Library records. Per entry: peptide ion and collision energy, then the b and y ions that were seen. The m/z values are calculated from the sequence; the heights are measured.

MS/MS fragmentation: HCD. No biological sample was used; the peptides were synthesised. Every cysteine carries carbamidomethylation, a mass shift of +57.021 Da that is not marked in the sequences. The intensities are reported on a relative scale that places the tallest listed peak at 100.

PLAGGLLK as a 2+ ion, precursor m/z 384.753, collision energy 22
147.113 10 y1
211.144 26 b2
260.197 4 y2
282.181 5 b3
336.226 1 y7^2
339.203 1 b4
373.281 1 y3
396.224 1 b5
430.302 1 y4
487.324 10 y5
509.308 8 b6
558.361 100 y6
622.392 3 b7
671.445 47 y7

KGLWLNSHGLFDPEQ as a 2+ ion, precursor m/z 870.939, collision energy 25
147.076 23 y1
299.208 4 b3
373.172 100 y3
485.287 4 b4
488.199 14 y4
497.267 3 b9^2
553.809 4 b10^2
598.371 5 b5
627.343 9 b11^2
635.267 5 y5
684.857 46 b12^2
712.414 2 b6
733.383 8 b13^2
797.904 57 b14^2
799.446 2 b7
805.373 5 y7
936.505 8 b8
942.432 4 y8
993.526 3 b9
1106.611 10 b10
1143.506 4 y10
1253.679 13 b11
1256.591 3 y11
1368.706 44 b12

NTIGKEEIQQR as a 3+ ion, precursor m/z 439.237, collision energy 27
175.119 28 y1
216.098 16 b2
216.122 1 y3^2
272.664 2 y4^2
303.178 14 y2
329.182 2 b3
337.185 2 y5^2
386.203 1 b4
431.236 38 y3
465.754 16 y7^2
494.265 100 y8^2
507.267 25 b9^2
544.320 13 y4
550.807 70 y9^2
571.296 1 b10^2
601.330 20 y10^2
673.363 12 y5
772.384 3 b7
802.405 18 y6
930.500 1 y7
987.522 4 y8

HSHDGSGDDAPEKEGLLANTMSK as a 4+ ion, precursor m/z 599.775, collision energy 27
147.113 7 y1
234.145 7 y2
267.606 8 b5^2
311.122 14 b6^2
339.633 5 b7^2
397.147 33 b8^2
454.660 62 b9^2
473.250 18 y13^3
490.179 49 b10^2
544.901 13 b16^3
580.276 24 y5
603.226 7 b12^2
651.313 53 y6
709.371 100 y13^2
744.890 25 y14^2
760.306 19 b15^2
764.397 33 y7
802.403 22 y15^2
816.848 21 b16^2
859.917 8 y16^2
873.390 12 b17^2
888.428 19 y17^2
934.503 11 y9
979.350 13 b10
1017.968 6 y20^2
1063.545 6 y10

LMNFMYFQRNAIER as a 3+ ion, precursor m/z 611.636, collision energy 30
175.119 5 y1
245.132 9 b2
359.175 4 b3
379.717 1 y6^2
443.746 1 y7^2
506.243 1 b4
517.281 4 y8^2
598.812 14 y9^2
602.326 2 y5
664.332 21 y10^2
737.867 23 y11^2
794.888 100 y12^2
860.408 30 y13^2